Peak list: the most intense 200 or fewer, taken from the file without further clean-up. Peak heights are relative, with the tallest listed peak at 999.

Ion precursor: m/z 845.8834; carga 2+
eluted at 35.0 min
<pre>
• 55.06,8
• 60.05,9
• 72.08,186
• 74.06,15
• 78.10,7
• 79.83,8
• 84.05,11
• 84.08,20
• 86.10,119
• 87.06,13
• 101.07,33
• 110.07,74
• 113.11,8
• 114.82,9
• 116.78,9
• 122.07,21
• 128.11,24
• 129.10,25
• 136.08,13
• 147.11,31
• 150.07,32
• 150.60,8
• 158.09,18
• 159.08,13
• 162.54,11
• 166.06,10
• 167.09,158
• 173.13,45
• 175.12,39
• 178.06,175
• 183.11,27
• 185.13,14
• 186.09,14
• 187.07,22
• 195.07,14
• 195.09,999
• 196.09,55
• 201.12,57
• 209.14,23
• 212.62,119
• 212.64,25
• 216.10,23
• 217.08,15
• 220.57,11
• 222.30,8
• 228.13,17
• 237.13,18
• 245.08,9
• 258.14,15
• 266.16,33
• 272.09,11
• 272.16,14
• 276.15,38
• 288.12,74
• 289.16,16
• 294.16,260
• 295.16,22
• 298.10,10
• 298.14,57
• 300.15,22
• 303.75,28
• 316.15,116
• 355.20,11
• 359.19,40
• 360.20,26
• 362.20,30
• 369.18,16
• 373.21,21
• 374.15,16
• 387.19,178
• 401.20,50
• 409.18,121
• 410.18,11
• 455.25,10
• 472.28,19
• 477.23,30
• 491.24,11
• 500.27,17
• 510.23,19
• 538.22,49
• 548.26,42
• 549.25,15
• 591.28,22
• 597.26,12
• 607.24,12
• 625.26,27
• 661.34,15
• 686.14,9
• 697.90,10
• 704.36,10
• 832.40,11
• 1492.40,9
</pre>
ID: GHVDESYAGNLGMANR (prob. 99%)
Modified residues: none | Elemental formula: C69H107N23O25S | Matched intensity: 60% | Stretches of unproven order: G1-H2, Y7-A8, G9-N10, M13-A14
Fragment assignments: {"60.05": "S immonium", "72.08": "V immonium", "84.05": "E-18 immonium", "86.10": "L/I immonium", "87.06": "N immonium", "110.07": "H immonium", "136.08": "Y immonium", "158.09": "y(1)-17", "167.09": "a(2)", "175.12": "y(1)", "186.09": "AN internal", "195.09": "b(2)", "196.09": "b(2) M+1", "209.14": "HV-28 internal", "217.08": "ES internal", "228.13": "NL internal", "237.13": "HV internal", "245.08": "DE internal", "266.16": "a(3)", "276.15": "b(3)-18", "289.16": "y(2)", "294.16": "b(3)", "295.16": "b(3) M+1", "374.15": "GMAN internal", "409.18": "b(4)", "410.18": "b(4) M+1", "491.24": "y(4)", "510.23": "a(5)", "538.22": "b(5)", "548.26": "y(5)", "597.26": "a(6)", "607.24": "b(6)-18", "625.26": "b(6)", "661.34": "y(6)", "832.40": "y(8)"}

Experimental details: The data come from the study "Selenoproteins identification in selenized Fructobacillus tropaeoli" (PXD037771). This one is from Fructobacillus tropaeoli. Sample conditions: strain: CRL 2034; material: cell-free extract; medium: MRSf; time: 24 h growth; extract: size-exclusion chromatography selenium peak fraction, trypsin digest. Digestion protease: trypsin. Data were collected with HCD fragmentation on Q Exactive HF.